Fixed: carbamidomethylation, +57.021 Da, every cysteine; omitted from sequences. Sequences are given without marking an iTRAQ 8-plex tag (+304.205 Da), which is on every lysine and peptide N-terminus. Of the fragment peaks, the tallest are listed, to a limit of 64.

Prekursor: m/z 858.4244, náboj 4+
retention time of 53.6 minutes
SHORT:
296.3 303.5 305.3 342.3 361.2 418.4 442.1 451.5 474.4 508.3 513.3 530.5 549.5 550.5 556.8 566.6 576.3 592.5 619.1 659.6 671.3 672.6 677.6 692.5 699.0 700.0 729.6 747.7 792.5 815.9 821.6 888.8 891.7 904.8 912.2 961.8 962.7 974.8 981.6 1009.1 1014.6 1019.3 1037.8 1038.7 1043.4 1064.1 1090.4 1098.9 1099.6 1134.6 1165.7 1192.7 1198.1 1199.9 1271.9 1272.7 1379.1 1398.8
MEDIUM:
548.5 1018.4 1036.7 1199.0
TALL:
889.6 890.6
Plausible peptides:
1) LCYHVLGTDQSEDVLCAEFPDEPK	99%
Modified residues: only the fixed ones
Calculated mass: 3429.6682 Da
Bond coverage: 10 of 23
From protein: Prolyl endopeptidase (Prep, O70196)
Residues: 210-233
Residues the ladder does not order: L1-D13, V14-L15
Annotated peaks: 889.6 is y5, 890.6 is y5 M+1, 548.5 is y2, 1018.4 is b15++, 1036.7 is y6, 549.5 is y2 M+1, 1198.1 is b18++, 1271.9 is b19++, 1037.8 is y6 M+1, 1009.1 is b15-H2O++, 1165.7 is y7, 912.2 is b13++, 677.6 is y3, 792.5 is y4, 699.0 is y9++, 451.5 is y1, 530.5 is y2-H2O, 619.1 is y8++

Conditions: Derived from Rattus rattus. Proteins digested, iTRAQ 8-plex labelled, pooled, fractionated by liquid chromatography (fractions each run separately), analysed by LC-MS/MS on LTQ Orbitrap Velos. Recorded for this sample: material: INS-1E insulinoma cells; strain: INS-1E. Digestion enzyme: trypsin. The instrument was LTQ Orbitrap Velos, and the fragmentation method was CID. MS2 resolution: low (0.5 m/z tolerance).